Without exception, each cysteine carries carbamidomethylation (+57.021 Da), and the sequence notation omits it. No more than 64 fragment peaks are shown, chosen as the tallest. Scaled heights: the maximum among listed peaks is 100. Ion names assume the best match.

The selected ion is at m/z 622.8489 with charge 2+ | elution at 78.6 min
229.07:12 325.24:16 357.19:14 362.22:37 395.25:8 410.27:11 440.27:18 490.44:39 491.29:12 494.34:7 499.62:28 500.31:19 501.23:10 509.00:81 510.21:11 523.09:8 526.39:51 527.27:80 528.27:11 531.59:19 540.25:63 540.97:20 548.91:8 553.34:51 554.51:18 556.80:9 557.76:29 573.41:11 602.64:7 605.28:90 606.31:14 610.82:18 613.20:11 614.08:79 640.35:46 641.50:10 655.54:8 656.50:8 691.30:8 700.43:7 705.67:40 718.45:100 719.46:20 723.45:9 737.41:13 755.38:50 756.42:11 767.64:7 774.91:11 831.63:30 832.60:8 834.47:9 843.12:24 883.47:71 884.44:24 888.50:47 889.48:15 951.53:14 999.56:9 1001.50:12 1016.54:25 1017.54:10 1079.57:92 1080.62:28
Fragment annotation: {"y3": 362.22, "y4": 490.44, "y5": 605.28, "y6": 718.45, "y7": 831.63, "y8": 888.50, "y9": 1016.54, "y9 2+": 509.00, "y10 2+": 573.41, "b2": 229.07, "b3": 357.19, "b5": 527.27, "b6": 640.35, "b7": 755.38, "b8": 883.47, "b10": 1079.57, "b10 2+": 540.25, "y6-H2O": 700.43, "y9-NH3": 999.56, "b7-H2O": 737.41, "precursor-H2O 2+": 614.08, "y4 isotope": 491.29, "b5 isotope": 528.27, "y5 isotope": 606.31, "b6 isotope": 641.50, "y6 isotope": 719.46, "b7 isotope": 756.42, "y7 isotope": 832.60, "b8 isotope": 884.44, "y8 isotope": 889.48, "y9 isotope": 1017.54, "b10 isotope": 1080.62}
Likeliest peptide: VEQGLLDKPVF
Confidence: 99%
Mods: none; Molecular formula: C58H93N13O17; Intensity explained: 69%; Bond coverage: 9 of 10; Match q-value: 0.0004; Neutral mass: 1243.683 Da; Order not fixed by the main ion series: P9-V10

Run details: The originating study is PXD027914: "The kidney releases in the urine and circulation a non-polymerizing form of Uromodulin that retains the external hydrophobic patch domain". The sample was obtained from Homo sapiens. Experimental condition: method: Orbitrap Fusion Lumos, chymotrypsin digest, CID. Proteolysis: chymotrypsin. Fragmentation used: CID. Expect fragment mass errors of up to 0.5 m/z.